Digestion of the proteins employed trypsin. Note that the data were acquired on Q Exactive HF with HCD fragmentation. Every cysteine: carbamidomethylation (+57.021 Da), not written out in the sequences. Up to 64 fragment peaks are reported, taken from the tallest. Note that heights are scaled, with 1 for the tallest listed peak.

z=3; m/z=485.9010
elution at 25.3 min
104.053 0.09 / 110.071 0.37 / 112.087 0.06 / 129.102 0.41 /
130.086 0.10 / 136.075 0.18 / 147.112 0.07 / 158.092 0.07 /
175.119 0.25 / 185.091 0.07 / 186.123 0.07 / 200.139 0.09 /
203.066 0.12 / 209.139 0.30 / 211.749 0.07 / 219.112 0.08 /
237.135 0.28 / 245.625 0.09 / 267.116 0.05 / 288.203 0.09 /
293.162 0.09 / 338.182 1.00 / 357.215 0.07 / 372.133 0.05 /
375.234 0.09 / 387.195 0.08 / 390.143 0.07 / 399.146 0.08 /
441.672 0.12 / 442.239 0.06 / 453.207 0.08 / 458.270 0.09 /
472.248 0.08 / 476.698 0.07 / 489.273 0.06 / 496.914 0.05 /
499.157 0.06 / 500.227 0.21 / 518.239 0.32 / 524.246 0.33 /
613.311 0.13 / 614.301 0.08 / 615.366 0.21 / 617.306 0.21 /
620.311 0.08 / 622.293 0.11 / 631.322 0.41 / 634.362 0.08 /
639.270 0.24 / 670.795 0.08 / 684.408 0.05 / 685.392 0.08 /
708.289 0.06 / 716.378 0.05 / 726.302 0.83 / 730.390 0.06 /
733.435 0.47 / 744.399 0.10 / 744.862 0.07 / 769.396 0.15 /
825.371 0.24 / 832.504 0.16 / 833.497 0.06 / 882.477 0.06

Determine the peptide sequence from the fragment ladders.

The precursor at m/z 485.9010, charge 3+, has a neutral mass of 1454.681 Da.

The y ladder begins at 19.018 (water plus a proton) and is read from the C-terminus:
y1 175.119: +156.101 = R
y2 338.182: +163.063 = Y
y3 453.207: +115.025 = D
y4 524.246: +71.039 = A
y5 639.270: +115.024 = D
y6 726.302: +87.032 = S
y7 825.371: +99.069 = V
Interval from the last y ion to the full peptide (MH+): 630.32 = residues not identified by this step

For the b series, read from the N-terminus and start from a proton (1.007):
b 518.239: +517.232 = residues not identified by this step
b 631.322: +113.083 = L/I
b 730.390: +99.068 = V

From these steps alone: [517.232 Da]LVSDADYR. L = Leu or Ile.

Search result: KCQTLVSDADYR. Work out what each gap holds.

KC[Carbamidomethyl]QT accounts for the 517.232 gap (calc. 517.232).
Whole peptide: calculated 1454.682 Da, measured 1454.681.

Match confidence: almost certain
Peak annotations: 338.182 y(2), 726.302 y(6), 631.322 b(5), 524.246 y(4), 518.239 b(4), 175.119 y(1), 639.270 y(5), 825.371 y(7), 500.227 b(4)-H2O, 136.075 imm(Y), 613.311 b(5)-H2O, 203.066 int SD, 453.207 y(3), 614.301 b(5)-NH3, 158.092 y(1)-NH3, 390.143 int CQT, 112.087 imm(R-NH3), 730.390 b(6), 708.289 y(6)-H2O, 372.133 int CQT-H2O